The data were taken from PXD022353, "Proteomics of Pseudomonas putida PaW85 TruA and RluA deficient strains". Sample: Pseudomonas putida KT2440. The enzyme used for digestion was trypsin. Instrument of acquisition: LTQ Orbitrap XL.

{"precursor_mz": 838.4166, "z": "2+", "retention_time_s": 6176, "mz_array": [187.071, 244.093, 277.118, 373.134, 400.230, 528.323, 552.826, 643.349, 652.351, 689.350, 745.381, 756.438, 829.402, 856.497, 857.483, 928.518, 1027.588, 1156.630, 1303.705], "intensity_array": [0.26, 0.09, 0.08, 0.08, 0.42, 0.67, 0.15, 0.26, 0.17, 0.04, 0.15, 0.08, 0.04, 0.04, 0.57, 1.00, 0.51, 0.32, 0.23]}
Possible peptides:
1. GEGEFEVATIDKPQR: toss-up, 50%
2. GEGEFEVATLDKPQR: toss-up, 50%
Leucine and isoleucine cannot be told apart here.
Observed mass: 1674.819 Da
Identified fragments (first sequence): y3 = 400.23, y4 = 528.32, y5 = 643.35, y6 = 756.44, y7 = 857.48, y8 = 928.52, y9 = 1027.59, y10 = 1156.63, y11 = 1303.71, y11^2+ = 652.35, y13^2+ = 745.38, b2 = 187.07, b3 = 244.09, b4 = 373.13, parent-H2O^2+ = 829.40, int(EF) = 277.12